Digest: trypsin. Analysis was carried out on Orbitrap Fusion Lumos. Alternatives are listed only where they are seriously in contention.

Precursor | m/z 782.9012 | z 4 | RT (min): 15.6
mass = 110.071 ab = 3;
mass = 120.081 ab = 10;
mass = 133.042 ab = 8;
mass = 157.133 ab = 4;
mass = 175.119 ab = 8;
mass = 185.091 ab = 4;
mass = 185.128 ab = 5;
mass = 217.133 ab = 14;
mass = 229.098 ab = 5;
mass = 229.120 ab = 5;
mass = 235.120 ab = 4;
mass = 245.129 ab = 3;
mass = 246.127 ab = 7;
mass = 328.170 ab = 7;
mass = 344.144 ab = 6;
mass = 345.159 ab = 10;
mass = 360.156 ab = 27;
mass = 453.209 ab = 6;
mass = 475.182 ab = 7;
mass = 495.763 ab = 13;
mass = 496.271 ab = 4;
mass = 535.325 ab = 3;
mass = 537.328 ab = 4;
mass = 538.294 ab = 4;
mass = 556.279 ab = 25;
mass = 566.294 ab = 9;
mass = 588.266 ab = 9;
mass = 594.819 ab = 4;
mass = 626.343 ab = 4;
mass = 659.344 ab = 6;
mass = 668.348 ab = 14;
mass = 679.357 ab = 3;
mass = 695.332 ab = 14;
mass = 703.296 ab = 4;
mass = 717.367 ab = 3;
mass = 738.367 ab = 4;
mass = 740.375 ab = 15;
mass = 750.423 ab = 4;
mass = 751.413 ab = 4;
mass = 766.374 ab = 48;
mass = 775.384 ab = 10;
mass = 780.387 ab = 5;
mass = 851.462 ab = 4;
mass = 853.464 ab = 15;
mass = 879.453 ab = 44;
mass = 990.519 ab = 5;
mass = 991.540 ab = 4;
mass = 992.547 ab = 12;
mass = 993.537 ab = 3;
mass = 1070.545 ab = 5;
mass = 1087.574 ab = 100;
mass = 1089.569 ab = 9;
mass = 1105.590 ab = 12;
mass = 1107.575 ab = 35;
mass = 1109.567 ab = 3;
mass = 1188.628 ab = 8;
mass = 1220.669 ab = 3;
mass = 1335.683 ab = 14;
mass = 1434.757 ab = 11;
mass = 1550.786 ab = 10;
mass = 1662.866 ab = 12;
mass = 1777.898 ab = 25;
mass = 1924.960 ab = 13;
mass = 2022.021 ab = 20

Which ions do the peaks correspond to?
175.119 = y1 +R, 626.343 = y5, 740.375 = y6 +N, 853.464 = y7 +L, 990.519 = y8 +H, 495.763 = y8++, 1087.574 = y9 +P, 1188.628 = y10 +T, 594.819 = y10++, 1335.683 = y11 +F, 668.348 = y11++, 1434.757 = y12 +V, 1662.866 = y14 +LD, 1777.898 = y15 +D, 1924.960 = y16 +F, 2022.021 = y17 +P, 453.209 = b4, 566.294 = b5 +L, 695.332 = b6 +E, 766.374 = b7 +A, 879.453 = b8 +L, 992.547 = b9 +I, 1107.575 = b10 +D, 1070.545 = y9-NH3, 659.344 = y11-H2O++, 1089.569 = b10-H2O, 538.294 = a5, 851.462 = a8, 157.133 = internal AL-CO, 185.128 = internal AL, 217.133 = internal PF-CO, 229.120 = internal ID, 235.120 = internal PH, 245.129 = internal PF, 344.144 = internal DLD, 360.156 = internal DPF, 475.182 = internal DPFD, 588.266 = internal PFDLD, 110.071 = imm. H, 120.081 = imm. F

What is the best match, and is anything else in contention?
VTDHLEALIDPFDLDVFTPHLNSNLHR, 0.99

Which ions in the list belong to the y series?
y1, y5, y6, y7, y8, y9, y10, y11, y12, y14, y15, y16 and y17.

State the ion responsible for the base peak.
The m/z 1087.574 peak is y9, meaning the last 9 residues (PHLNSNLHR), charge 1+.